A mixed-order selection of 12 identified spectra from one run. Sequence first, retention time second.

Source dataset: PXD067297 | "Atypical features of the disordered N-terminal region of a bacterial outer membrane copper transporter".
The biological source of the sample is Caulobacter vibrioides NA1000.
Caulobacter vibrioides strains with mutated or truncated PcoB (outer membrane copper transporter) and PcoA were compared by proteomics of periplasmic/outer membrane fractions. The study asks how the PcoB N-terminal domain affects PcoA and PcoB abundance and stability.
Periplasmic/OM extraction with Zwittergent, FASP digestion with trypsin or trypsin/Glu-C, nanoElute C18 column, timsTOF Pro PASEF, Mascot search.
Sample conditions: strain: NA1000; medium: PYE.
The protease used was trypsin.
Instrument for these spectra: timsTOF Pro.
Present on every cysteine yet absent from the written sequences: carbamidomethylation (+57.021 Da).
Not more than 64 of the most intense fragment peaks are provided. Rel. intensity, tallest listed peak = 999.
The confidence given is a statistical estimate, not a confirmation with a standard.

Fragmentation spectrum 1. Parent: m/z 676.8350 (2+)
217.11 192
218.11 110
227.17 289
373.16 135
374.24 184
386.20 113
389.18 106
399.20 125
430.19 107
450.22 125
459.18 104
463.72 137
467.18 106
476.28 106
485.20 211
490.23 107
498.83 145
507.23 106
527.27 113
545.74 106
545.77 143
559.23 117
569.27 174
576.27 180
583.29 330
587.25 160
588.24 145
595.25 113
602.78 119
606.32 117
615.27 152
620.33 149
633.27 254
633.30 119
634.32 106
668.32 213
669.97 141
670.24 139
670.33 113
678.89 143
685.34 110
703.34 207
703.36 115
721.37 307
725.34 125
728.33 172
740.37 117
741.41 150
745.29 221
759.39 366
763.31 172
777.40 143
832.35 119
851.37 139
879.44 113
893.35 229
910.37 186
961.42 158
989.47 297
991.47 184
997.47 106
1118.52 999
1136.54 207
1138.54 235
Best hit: ILFMNTGPDFPT (prob. 98%)
Assigned peaks: y2 217.11, b2 227.17, b3 374.24, y5 576.27, y6-H2O 615.27, y6 633.30, precursor-NH3 2+ 668.32, b6-NH3 703.34, b7-H2O 759.39, b7 777.40, y9-H2O 961.42, b9 989.47, b10-H2O 1118.52, b10 1136.54
Eluted at 54.9 min

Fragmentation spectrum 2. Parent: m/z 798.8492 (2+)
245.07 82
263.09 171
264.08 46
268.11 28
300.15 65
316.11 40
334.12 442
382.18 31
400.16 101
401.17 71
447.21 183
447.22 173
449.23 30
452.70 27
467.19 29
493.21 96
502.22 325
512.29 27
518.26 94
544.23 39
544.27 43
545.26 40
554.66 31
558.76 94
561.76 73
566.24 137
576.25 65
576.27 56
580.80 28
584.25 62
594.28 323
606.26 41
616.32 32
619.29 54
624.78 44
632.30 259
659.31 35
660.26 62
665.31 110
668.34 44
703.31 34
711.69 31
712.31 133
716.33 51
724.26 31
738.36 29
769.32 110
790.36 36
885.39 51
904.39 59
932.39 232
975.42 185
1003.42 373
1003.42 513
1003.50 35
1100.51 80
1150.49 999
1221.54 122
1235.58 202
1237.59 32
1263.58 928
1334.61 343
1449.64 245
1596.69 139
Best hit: FHDPSGAGYAFLADE (prob. 99%)
Assigned peaks: y2-H2O 245.07, y2 263.09, internal-LAD 300.15, y3-H2O 316.11, y3 334.12, internal-YAF 382.18, b3 400.16, y4 447.21, b10-H2O 2+ 493.21, b10 2+ 502.22, b5-H2O 566.24, y5-H2O 576.27, b5 584.25, y5 594.28, b12 2+ 632.30, y6 665.31, b7 712.31, b14-H2O 2+ 716.33, b8 769.32, y8 885.39, a9 904.39, b9 932.39, a10 975.42, b10 1003.42, y11 1100.51, b11 1150.49, a12 1235.58, b12 1263.58, b13 1334.61, b14 1449.64, precursor 1596.69
Eluted at 38.5 min

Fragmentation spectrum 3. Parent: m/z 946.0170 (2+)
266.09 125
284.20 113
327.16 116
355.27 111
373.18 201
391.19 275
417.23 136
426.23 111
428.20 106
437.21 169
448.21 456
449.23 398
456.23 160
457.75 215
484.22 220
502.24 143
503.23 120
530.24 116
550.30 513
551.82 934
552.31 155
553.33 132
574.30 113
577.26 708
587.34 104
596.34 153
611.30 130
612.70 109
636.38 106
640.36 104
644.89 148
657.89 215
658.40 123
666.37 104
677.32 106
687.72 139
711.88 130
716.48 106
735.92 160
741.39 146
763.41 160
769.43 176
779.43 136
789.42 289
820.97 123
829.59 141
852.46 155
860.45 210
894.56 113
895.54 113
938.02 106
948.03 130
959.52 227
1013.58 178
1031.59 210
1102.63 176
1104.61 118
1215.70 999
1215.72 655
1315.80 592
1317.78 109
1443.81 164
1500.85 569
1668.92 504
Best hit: ALHDIPALTVALVEGPAFG (prob. 99%)
Assigned peaks: internal-VAL 284.20, y4 391.19, b4 437.21, y5 448.21, b9-H2O 2+ 457.75, b5 550.30, b11 2+ 551.82, y6 577.26, b13 2+ 657.89, y8 789.42, y9 860.45, y10 959.52, b10-H2O 1013.58, b10 1031.59, b11 1102.63, b12 1215.70, b14 1443.81, b15 1500.85, b17 1668.92
Eluted at 57.9 min

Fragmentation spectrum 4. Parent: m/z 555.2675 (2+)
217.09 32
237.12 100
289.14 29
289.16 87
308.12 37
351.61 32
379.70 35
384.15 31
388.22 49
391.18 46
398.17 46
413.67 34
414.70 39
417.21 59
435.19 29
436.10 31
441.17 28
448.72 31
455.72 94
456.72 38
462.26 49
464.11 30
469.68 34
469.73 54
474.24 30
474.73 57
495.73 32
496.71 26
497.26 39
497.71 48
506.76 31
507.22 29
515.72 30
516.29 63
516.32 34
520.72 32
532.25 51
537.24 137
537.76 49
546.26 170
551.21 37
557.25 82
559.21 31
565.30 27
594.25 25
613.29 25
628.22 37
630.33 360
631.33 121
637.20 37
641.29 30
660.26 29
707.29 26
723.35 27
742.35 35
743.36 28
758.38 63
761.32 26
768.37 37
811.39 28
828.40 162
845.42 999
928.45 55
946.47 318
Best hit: YTSQNQVNR (prob. 99%)
Assigned peaks: a2 237.12, y2 289.16, y6 2+ 379.70, y3 388.22, y7-NH3 2+ 414.70, y4 516.29, precursor-H2O 2+ 546.26, b5 594.25, y5 630.33, y6 758.38, y7-NH3 828.40, y7 845.42, y8-H2O 928.45, y8 946.47
Eluted at 12.3 min

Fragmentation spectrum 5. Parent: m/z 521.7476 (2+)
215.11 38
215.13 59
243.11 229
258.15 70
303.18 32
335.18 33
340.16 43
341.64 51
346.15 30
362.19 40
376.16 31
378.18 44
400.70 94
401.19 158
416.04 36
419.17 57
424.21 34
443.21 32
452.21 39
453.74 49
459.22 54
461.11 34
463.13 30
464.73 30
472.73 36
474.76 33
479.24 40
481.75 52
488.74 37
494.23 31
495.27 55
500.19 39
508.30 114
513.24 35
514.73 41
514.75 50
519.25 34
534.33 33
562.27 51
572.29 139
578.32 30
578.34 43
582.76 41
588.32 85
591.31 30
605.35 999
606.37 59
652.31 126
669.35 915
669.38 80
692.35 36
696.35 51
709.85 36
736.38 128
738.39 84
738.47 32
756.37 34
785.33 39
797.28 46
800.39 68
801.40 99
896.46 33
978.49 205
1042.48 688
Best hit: GGQMPLHM(+15.99)R (prob. 99%)
Assigned peaks: b3 243.11, y5-CH4SO 2+ 303.18, y5 2+ 335.18, y6 2+ 400.70, y3 459.22, y7 2+ 464.73, internal-MPLH 479.24, y4-CH4SO 508.30, precursor-NH3 2+ 513.24, y4 572.29, y5-CH4SO 605.35, y5-NH3 652.31, y5 669.35, y6 800.39, precursor 1042.48
Eluted at 16.2 min

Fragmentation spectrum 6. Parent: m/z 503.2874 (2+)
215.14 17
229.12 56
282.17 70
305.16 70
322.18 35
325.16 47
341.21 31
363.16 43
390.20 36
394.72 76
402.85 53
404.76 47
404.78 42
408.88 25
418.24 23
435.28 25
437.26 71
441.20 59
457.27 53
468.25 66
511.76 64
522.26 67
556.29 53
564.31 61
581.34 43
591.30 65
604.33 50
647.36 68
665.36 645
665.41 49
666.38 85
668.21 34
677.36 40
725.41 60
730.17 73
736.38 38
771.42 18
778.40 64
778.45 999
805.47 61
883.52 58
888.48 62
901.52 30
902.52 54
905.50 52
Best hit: NLLTQ(+0.98)IFR (prob. 99%)
Assigned peaks: internal-LT 215.14, y2-NH3 305.16, y2 322.18, b3 341.21, internal-Q(+0.98)IF 390.20, y3-NH3 418.24, y3 435.28, y7-H2O 2+ 437.26, y4 564.31, y5-H2O 647.36, y5 665.36, b6-H2O 666.38, y6 778.45
Eluted at 54.6 min

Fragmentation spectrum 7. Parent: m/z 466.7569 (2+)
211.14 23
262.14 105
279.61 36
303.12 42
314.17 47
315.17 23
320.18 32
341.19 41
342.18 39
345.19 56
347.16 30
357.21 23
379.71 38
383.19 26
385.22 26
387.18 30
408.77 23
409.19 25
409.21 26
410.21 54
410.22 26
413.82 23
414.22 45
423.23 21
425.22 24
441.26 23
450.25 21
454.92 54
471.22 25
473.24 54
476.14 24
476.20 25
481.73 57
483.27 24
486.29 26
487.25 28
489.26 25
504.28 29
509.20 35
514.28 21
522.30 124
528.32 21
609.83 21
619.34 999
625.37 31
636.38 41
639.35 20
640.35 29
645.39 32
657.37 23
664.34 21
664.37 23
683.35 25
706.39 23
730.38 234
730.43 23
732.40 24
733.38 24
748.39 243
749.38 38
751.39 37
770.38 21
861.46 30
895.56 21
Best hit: ALEPLFDK (prob. 99%)
Assigned peaks: internal-PL 211.14, y2 262.14, b3 314.17, y3 409.21, internal-PLFD 473.24, internal-EPLF 487.25, y4-H2O 504.28, y4 522.30, y5 619.34, y6-H2O 730.38, y6 748.39, y7 861.46
Eluted at 33.4 min

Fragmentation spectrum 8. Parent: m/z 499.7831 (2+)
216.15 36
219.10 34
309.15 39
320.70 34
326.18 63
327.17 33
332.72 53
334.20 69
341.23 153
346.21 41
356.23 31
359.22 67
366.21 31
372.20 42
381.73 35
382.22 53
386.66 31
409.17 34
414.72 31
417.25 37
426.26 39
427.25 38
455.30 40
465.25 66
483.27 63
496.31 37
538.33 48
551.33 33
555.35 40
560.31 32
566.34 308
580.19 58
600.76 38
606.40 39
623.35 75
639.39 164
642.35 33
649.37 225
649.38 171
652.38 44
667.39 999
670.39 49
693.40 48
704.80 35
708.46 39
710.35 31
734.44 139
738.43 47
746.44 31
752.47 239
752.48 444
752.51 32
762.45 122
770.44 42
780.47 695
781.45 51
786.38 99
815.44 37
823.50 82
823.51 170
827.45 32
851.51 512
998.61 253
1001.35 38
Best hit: ALRPQTLAE (prob. 95%)
Assigned peaks: y2 219.10, b6 2+ 334.20, b3 341.23, b7-H2O 2+ 381.73, b7-NH3 2+ 382.22, b8-H2O 2+ 417.25, b8 2+ 426.26, b5 566.34, a6 639.39, b6-H2O 649.38, b6 667.39, a7 752.48, b7-H2O 762.45, b7 780.47, a8 823.51, b8 851.51
Eluted at 23.1 min

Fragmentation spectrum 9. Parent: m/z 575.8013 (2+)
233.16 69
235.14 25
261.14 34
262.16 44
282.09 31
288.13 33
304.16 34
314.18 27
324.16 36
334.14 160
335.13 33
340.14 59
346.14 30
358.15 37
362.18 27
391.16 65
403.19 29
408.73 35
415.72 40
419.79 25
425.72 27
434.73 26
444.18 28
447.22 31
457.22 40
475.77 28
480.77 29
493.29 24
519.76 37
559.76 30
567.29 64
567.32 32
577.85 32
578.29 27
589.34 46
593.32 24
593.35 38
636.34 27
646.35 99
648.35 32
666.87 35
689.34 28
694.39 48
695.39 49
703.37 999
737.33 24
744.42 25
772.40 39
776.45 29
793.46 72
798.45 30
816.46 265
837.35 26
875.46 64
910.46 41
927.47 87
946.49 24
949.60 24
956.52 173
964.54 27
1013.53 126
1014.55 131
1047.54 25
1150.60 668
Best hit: HGYVTTIFGR (prob. 99%)
Assigned peaks: b3-H2O 340.14, b3 358.15, y3-NH3 362.18, b4 457.22, precursor-NH3 2+ 567.29, y5 593.35, y6 694.39, b7 772.40, y7 793.46, y8 956.52, y9 1013.53, precursor 1150.60
Eluted at 29.9 min

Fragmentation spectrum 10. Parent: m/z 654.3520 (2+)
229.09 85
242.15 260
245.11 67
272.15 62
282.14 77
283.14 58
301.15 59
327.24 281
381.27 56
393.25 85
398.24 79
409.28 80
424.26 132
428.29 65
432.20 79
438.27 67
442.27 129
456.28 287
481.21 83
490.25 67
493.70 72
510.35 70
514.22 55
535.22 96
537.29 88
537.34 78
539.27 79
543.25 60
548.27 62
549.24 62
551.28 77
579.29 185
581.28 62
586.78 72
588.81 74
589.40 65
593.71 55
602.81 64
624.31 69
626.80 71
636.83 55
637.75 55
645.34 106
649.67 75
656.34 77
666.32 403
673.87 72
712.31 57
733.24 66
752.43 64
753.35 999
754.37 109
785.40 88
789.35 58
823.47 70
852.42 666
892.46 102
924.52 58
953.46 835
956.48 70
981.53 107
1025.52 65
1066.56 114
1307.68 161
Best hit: LGAITVSSGFAER (prob. 99%)
Assigned peaks: b3 242.15, b5-H2O 438.27, b5 456.28, b6-H2O 537.34, y5 579.29, y12-H2O 2+ 588.81, precursor-H2O 2+ 645.34, y6 666.32, y7 753.35, y8 852.42, y9 953.46, y10 1066.56
Eluted at 32.4 min

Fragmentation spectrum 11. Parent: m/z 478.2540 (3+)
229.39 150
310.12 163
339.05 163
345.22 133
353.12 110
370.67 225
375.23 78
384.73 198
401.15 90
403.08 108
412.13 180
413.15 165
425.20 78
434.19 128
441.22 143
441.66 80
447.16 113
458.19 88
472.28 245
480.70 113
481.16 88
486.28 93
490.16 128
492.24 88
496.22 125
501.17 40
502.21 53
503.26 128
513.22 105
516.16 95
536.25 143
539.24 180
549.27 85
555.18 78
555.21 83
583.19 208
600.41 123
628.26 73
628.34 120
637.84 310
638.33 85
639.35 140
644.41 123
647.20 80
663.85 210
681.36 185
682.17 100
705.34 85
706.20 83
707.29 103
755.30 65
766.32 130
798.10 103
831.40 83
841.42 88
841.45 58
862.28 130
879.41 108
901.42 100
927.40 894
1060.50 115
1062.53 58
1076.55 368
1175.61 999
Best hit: ASVVAFDRDPTVR (prob. 99%)
Assigned peaks: y3 375.23, y4 472.28, y8 2+ 503.26, y11 2+ 637.84, y12 2+ 681.36, y7-NH3 841.42, y9 1076.55, y10 1175.61
Eluted at 25.8 min

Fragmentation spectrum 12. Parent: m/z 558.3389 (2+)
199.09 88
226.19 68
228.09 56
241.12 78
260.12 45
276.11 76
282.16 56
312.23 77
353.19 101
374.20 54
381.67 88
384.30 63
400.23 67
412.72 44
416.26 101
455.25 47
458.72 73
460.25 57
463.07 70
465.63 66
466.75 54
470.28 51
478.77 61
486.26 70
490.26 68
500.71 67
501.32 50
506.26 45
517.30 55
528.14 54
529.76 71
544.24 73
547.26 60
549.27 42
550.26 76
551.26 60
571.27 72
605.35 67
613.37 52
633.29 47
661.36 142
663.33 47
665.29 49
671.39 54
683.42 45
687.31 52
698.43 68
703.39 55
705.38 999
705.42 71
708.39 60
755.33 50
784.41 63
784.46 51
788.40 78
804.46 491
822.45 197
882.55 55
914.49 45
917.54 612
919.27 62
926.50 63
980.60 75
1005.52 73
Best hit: VVLVTSTGIAR (prob. 98%)
Assigned peaks: b3 312.23, y7 2+ 353.19, y4 416.26, y5 517.30, y7 705.38, y8 804.46, y9 917.54
Eluted at 29.6 min